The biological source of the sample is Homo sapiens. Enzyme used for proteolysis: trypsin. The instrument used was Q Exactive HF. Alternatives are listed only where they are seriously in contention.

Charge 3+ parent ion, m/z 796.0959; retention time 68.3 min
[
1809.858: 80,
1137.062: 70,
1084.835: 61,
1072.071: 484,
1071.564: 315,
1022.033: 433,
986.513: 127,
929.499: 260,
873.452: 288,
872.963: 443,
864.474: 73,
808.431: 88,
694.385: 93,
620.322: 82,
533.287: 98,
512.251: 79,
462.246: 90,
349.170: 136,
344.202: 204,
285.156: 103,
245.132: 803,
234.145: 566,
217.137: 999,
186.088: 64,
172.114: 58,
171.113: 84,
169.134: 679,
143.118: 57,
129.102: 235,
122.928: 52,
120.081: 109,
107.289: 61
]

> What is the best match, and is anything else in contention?
IMVANIEEVLQRGEALSALDSK
Match confidence: 99%
Next best: none close

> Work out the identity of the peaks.
129.102 = y1-H2O, 143.118 = VA-CO internal, 171.113 = VA internal, 186.088 = AN internal, 217.137 = a2, 234.145 = y2, 245.132 = b2, 285.156 = VAN internal, 344.202 = b3, 349.170 = y3, 462.246 = y4, 512.251 = b5-NH3, 533.287 = y5, 620.322 = y6, 694.385 = y13 2+, 808.431 = y15 2+, 872.963 = y16 2+, 929.499 = y17 2+, 986.513 = y18 2+, 1022.033 = y19 2+, 1071.564 = y20 2+, 1072.071 = y20 2+ M+1

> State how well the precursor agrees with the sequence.
Since the calculated m/z is 796.0931, the error works out to +3.6 ppm.